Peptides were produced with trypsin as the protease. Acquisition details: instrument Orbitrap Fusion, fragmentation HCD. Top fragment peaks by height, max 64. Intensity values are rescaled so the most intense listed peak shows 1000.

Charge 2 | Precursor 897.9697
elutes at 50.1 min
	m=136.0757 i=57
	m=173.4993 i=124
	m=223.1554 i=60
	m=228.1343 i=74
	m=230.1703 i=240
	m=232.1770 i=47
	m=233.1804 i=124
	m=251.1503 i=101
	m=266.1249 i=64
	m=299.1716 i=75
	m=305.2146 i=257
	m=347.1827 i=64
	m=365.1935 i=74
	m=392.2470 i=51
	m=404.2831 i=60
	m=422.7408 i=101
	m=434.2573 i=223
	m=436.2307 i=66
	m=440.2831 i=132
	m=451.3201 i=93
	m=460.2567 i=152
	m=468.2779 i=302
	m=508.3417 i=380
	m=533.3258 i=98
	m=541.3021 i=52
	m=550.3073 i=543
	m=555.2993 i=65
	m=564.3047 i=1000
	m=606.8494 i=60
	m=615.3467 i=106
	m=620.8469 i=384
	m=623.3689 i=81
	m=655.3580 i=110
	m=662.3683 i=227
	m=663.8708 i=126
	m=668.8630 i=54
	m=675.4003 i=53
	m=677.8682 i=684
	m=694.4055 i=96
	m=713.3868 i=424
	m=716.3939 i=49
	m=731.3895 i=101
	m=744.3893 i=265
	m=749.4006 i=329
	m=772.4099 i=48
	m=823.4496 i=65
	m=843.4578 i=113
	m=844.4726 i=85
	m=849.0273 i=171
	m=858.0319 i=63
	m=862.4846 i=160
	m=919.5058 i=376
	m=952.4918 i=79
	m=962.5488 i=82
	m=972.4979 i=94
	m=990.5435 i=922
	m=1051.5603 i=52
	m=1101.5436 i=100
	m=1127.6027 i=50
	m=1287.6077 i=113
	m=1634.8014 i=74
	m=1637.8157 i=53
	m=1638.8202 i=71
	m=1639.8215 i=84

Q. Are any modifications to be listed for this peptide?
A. Yes: a TMTpro tag on the N-terminus and a TMTpro tag on K10.

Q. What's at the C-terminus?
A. K, that is, lysine.

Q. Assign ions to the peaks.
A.
451.32	y1 +K[+304.2071]
508.34	y2 +G
623.37	y3 +D
694.41	y4 +A
823.45	y5 +E
952.49	y6 +E
1051.56	y7 +V
468.28	b1 +[+304.2071]-Y
615.35	b2 +F
744.39	b3 +E
843.46	b4 +V
972.50	b5 +E
1101.54	b6 +E
1287.61	b8 +AD
440.28	a1
716.39	a3
136.08	imm(Y)
305.21	cleaved tag

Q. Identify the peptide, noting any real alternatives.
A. [+304.2071]-YFEVEEADGK[+304.2071] - 99%

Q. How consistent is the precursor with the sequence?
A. theoretical_mz=897.9739; error=-4.7 ppm.